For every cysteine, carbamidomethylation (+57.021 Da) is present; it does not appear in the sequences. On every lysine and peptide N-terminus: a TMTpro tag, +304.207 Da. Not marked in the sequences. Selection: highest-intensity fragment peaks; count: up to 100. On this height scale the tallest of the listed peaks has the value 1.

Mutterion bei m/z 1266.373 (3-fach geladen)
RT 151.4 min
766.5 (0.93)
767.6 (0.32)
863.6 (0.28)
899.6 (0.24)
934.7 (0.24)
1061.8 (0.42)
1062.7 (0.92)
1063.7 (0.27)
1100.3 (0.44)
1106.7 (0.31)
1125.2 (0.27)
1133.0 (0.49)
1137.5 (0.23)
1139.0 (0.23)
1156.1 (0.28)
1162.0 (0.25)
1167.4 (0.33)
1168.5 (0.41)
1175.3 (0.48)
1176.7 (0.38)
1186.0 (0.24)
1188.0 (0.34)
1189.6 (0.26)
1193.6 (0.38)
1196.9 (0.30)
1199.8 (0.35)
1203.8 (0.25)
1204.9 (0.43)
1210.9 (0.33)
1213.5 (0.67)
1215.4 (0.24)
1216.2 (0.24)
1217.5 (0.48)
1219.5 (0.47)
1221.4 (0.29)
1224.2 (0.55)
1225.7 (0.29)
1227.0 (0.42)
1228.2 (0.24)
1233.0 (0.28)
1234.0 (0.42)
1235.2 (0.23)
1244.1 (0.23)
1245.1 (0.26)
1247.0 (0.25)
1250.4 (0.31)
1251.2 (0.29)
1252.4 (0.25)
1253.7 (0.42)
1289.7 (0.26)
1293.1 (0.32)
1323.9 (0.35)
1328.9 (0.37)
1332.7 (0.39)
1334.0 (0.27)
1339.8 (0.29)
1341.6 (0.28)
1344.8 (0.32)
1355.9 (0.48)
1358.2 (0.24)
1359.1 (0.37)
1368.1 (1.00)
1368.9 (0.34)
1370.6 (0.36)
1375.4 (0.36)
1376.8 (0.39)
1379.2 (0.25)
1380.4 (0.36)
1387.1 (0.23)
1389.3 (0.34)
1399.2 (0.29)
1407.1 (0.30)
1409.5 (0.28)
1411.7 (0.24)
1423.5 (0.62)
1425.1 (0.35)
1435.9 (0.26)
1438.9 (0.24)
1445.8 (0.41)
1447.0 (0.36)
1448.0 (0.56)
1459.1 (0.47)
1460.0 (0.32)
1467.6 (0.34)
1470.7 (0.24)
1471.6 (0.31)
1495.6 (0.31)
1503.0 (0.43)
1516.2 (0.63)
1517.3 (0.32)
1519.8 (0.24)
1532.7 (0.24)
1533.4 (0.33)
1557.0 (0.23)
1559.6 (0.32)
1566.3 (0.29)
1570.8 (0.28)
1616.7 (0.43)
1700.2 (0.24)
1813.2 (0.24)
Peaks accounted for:
- 863.6: y5+
- 1106.7: y7+ +DQ
- 1332.7: y9+ +LL
- 1503.0: y11+ +GI
- 1813.2: y13+ +YF
- 1566.3: y26++
- 766.5: b4+
- 934.7: b6+ +PA
- 1062.7: b7+ +Q
- 1344.8: b10+ +PGQ
- 1289.7: b21++
- 1557.0: y26-H2O++
- 1176.7: b19++ or y18++
- 1445.8: b11+ or y10+
- 767.6: b4+ isotope
- 1063.7: b7+ isotope
Possible sequences:
- FQSVPAQPGQTSPLLQ(deam)YFGILLDQGQLNK: 70%
- FQSVPAQPGQTSPLLQYFGILLDQGQLNK selected as M+1: 15%
From protein: Clathrin heavy chain 1 (CLTC, Q00610) | Location: 401-429 | Measured neutral mass: 3796.097 Da

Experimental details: Sample: Homo sapiens. Sample details: strain: HEK293A; material: cells; extract: streptavidin pulldown of biotinylated proteins; multiplexed conditions: Galphaq(Q209L)-TurboID, Galphaq(wild type)-TurboID, TurboID-CaaX control. The peptides come from proteins digested with trypsin. Acquired on Orbitrap Fusion with CID. Expect fragment mass errors of up to 0.5 m/z.